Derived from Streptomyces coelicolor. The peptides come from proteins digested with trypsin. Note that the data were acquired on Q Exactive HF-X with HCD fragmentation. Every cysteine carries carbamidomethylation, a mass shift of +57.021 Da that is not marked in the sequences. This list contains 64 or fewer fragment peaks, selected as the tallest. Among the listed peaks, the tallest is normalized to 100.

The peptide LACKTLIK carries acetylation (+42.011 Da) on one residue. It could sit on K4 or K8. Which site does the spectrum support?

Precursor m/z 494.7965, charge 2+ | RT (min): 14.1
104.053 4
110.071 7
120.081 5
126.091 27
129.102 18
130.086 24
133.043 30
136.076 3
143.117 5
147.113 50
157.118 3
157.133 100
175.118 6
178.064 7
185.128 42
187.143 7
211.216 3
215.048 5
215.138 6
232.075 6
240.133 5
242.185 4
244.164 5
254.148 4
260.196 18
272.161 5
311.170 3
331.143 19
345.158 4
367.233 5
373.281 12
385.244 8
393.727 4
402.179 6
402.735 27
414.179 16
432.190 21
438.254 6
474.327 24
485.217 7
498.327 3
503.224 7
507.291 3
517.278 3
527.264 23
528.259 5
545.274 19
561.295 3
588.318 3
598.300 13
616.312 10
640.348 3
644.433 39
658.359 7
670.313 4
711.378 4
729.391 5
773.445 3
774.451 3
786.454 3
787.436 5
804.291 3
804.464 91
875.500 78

The site is K4, that is, LACK(ac)TLIK. The signal assigned to y1 at 147.113, y2 at 260.196 and y4 at 474.327 is compatible with K4 and not with K8.

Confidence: 99%
Explained peaks: y1 +K 147.113, y2 +I 260.196, y3 +L 373.281, y4 +T 474.327, y5 +K(ac) 644.433, y6 +C 804.464, y6++ 402.735, y7 +A 875.500, y7++ 438.254, b2 +LA 185.128, b3 +C 345.158, b5 +K(ac)T 616.312, b6 +L 729.391, y1-H2O 129.102, y1-NH3 130.086, y2-H2O 242.185, y6-H2O 786.454, y6-NH3 787.436, y6-H2O++ 393.727, b5-H2O 598.300, b6-H2O 711.378, a2 157.133, a5 588.318, TL-CO internal 187.143, TL internal 215.138, AC internal 232.075, K(ac)T-CO internal 244.164, K(ac)T-H2O internal 254.148, K(ac)T internal 272.161, CK(ac) internal 331.143, K(ac)TL-H2O internal 367.233, K(ac)TL internal 385.244, ACK(ac) internal 402.179, CK(ac)T-H2O internal 414.179, CK(ac)T internal 432.190, K(ac)TLI internal 498.327, ACK(ac)T internal 503.224, CK(ac)TL internal 545.274, immonium K(ac)-NH3 126.091, immonium C(cam) 133.043, immonium K(ac) 143.117